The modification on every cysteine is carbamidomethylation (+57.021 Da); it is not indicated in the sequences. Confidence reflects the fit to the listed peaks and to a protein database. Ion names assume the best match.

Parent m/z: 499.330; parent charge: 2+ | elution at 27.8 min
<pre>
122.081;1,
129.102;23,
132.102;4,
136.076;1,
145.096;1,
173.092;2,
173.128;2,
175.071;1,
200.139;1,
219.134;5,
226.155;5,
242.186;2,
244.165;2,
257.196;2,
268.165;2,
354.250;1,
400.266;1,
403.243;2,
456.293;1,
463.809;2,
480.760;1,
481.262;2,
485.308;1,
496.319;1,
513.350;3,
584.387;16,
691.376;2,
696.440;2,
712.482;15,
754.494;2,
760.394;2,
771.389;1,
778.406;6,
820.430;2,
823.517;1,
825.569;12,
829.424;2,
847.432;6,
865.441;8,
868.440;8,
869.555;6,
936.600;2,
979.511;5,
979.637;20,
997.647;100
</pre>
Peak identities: y2 (244.17); y3 (400.27); y4 (513.35); y5 (584.39); y6 (712.48); y7 (825.57); y8++ (463.81); b2 (173.09); b5 (485.31); b7 (754.49); y1-H2O (129.10); y2-H2O (226.16); y4-NH3 (496.32); b3-H2O (268.17); a2 (145.10); p (997.65)
What it could be:
  ATLKALRPK | very high, 99%
Mods: none
Bond coverage: 7 of 8
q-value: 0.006
Protein match: FK506-binding protein 15 (FKBP15, Q5T1M5)
Position in protein: 1175-1183
Species: Homo sapiens
Observed mass: 996.645 Da

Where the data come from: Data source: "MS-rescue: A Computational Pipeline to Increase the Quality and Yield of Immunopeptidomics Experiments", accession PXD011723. The sample comes from Homo sapiens. The peptides under study were measured in the absence of a protease digestion step. Spectrometer: Orbitrap Fusion Lumos.